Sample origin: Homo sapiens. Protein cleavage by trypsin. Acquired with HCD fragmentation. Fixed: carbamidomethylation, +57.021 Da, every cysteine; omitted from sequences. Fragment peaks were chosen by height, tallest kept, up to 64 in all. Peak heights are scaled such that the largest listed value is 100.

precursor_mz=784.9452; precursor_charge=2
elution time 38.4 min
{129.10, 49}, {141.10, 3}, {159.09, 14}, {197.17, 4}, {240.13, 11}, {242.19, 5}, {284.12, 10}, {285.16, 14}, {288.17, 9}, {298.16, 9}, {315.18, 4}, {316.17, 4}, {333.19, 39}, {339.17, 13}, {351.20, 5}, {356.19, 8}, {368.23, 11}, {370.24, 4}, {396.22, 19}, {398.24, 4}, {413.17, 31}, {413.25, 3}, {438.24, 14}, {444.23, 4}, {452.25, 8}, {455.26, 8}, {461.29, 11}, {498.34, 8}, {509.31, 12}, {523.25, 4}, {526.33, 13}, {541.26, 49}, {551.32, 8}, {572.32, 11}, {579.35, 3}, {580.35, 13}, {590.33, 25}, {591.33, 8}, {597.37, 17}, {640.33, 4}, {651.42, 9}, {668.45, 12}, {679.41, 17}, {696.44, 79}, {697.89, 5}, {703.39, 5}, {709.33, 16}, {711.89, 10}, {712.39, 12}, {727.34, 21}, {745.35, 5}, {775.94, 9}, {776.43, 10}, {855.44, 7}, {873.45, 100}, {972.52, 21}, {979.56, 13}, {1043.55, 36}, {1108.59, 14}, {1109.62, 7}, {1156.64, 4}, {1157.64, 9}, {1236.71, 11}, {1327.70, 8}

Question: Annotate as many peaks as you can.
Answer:
873.45 → y7
696.44 → b7
541.26 → internal PADEK
129.10 → y1-H2O
333.19 → y2
1043.55 → y9
413.17 → internal PADE
590.33 → y4
972.52 → y8
727.34 → internal PADEKW
396.22 → b4-NH3
679.41 → b7-NH3
597.37 → b6
285.16 → internal LGN
1108.59 → b11
159.09 → Imm-W
526.33 → b5
580.35 → b6-NH3
979.56 → b10
712.39 → y13-NH3++
509.31 → b5-NH3
668.45 → a7
572.32 → y4-H2O
461.29 → y3
1236.71 → b12
284.12 → internal PAD
776.43 → prec-NH3++
711.89 → b13++
775.94 → prec-H2O++
356.19 → internal GNLA
1327.70 → y12
498.34 → a5
855.44 → y7-H2O
703.39 → b13-NH3++
242.19 → b2
316.17 → y2-NH3
444.23 → internal EKW
398.24 → internal LGNL
1156.64 → y10
315.18 → y2-H2O
413.25 → b4

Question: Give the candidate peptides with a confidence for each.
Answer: KLGNLAVPADEKWK
Assignment confidence: 99%

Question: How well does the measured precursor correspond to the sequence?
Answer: Theoretical m/z 784.9434; mass error +2.3 ppm.

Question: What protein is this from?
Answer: Alsin (ALS2, Q96Q42), residues 1281 to 1294.